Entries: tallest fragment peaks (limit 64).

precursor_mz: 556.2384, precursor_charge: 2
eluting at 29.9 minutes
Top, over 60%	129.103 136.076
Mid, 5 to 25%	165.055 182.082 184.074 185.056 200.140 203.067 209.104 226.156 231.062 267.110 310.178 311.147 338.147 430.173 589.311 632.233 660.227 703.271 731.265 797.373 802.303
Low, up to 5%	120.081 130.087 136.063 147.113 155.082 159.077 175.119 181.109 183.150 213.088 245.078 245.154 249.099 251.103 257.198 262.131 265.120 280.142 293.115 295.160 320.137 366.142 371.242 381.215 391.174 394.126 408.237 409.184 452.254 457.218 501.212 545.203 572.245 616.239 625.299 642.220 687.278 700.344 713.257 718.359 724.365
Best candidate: DDYEHAAKY
ID confidence: very high, 99%
Could also be: none
Formula: C49H66N12O18; Monoisotopic mass: 1110.4618 Da; Mass error: +0.4 ppm; Explained intensity: 47%; Bond coverage: 7 of 8; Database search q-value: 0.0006; Species: Homo sapiens; Neutral mass: 1110.462 Da; Stretches of unproven order: none
Peak labels: [(182.082, "y1"), (310.178, "y2"), (381.215, "y3"), (452.254, "y4"), (589.311, "y5"), (295.160, "y5 2+"), (718.359, "y6"), (231.062, "b2"), (394.126, "b3"), (660.227, "b5"), (731.265, "b6"), (802.303, "b7"), (700.344, "y6-H2O"), (642.220, "b5-H2O"), (713.257, "b6-H2O"), (203.067, "a2"), (632.233, "a5"), (703.271, "a6"), (280.142, "HAA internal"), (320.137, "EHA-H2O internal"), (338.147, "EHA internal"), (408.237, "HAAK internal"), (409.184, "EHAA internal"), (430.173, "YEH internal"), (501.212, "YEHA internal"), (545.203, "DYEH internal"), (136.076, "immonium Y")]

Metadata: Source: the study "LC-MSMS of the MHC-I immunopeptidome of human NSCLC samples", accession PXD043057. Sample from Homo sapiens. Sample details: material: lung tumor tissue; clinical group: non-small cell lung carcinoma; extract: MHC class I immunoprecipitation (W6/32), eluted peptides. Which protease was used? None; the peptides were measured undigested. Instrument used: orbitrap.